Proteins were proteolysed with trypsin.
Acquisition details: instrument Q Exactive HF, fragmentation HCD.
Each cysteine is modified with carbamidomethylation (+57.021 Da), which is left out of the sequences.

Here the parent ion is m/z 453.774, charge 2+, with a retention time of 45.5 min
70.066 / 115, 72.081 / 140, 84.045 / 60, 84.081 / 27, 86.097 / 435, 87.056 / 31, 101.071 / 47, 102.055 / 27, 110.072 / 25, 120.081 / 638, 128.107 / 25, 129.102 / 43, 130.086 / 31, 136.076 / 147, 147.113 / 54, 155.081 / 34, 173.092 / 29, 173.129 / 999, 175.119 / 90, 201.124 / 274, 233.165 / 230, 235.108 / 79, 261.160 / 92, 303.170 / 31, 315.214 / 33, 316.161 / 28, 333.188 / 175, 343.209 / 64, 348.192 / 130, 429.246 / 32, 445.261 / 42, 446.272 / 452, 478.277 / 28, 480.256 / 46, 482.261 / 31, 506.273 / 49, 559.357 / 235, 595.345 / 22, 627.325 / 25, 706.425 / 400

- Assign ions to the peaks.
  86.097 → imm(L/I)
120.081 → imm(F)
173.129 → a2
175.119 → y1
201.124 → b2
233.165 → internal IF-CO
261.160 → internal IF
316.161 → y3-NH3
333.188 → y3
348.192 → b3
429.246 → y4-NH3
445.261 → precursor-NH3 2+
446.272 → y4
559.357 → y5
706.425 → y6

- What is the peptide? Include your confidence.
  SIFIIGTR (prob. 99%)

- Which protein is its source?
  ABC-type transporter, periplasmic component: PAAT family (H16_A0472, Q0KEE9), residues 126 to 133.

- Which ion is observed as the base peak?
  m/z 173.129 = a2; the first 2 residues (SI), charge 1+, minus CO.

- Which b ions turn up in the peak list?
  b2 and b3.